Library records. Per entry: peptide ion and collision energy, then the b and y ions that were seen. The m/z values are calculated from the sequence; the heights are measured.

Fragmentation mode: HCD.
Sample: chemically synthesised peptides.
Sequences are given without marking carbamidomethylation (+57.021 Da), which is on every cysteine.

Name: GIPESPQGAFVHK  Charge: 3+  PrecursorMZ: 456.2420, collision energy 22
[970.510,55] y9
[883.478,55] y8
[658.367,82] y6
[601.346,14] y5
[598.807,999] y11^2
[550.280,27] y10^2
[530.309,68] y4
[485.759,82] y9^2
[442.243,27] y8^2
[383.240,27] y3
[329.687,27] y6^2
[301.176,14] y5^2
[284.172,27] y2
[171.113,110] b2
[147.113,14] y1

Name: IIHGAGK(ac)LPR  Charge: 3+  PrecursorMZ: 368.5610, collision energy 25
[832.504,20] b8
[740.441,160] y7
[719.420,330] b7
[683.420,30] y6
[612.383,60] y5
[555.361,30] y4
[549.314,70] b6
[495.796,190] y9^2
[492.293,90] b5
[439.254,280] y8^2
[421.256,40] b4
[385.256,450] y3
[364.234,80] b3
[360.214,130] b7^2
[306.695,20] y5^2
[278.184,40] y4^2
[272.172,999] y2
[227.175,10] b2
[193.132,40] y3^2
[175.119,160] y1
[136.589,70] y2^2

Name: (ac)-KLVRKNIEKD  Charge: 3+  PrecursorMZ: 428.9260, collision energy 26
[576.367,80] b9^2
[557.833,999] y9^2
[512.319,60] b8^2
[501.291,230] y8^2
[451.756,30] y7^2
[447.798,10] b7^2
[391.256,40] b6^2
[391.182,20] y3
[284.197,60] b2
[262.140,70] y2
[171.113,200] b1
[134.045,60] y1